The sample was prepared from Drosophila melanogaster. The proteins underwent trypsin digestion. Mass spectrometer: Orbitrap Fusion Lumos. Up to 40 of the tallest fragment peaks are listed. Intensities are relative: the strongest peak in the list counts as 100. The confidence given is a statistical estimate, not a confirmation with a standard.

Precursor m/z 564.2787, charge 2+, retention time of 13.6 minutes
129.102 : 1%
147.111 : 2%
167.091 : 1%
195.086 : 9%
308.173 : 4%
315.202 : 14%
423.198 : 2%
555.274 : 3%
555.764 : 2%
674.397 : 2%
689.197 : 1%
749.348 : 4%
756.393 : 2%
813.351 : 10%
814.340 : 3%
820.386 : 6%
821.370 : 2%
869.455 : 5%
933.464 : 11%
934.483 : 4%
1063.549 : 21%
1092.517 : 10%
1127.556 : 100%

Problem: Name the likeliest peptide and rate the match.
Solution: GHLDKM(ox)DPAK (confident, 99%)

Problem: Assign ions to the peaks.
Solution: 129.102: y1-18, 147.111: y1, 167.091: a2, 195.086: b2, 308.173: b3, 315.202: y3, 423.198: b4, 555.274: precursor-18^2+, 555.764: precursor-17^2+, 813.351: b7, 820.386: y7, 933.464: y8

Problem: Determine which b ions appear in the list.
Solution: b2, b3, b4 and b7.

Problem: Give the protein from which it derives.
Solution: ATP synthase subunit alpha, mitochondrial (blw, P35381), residues 493 to 502.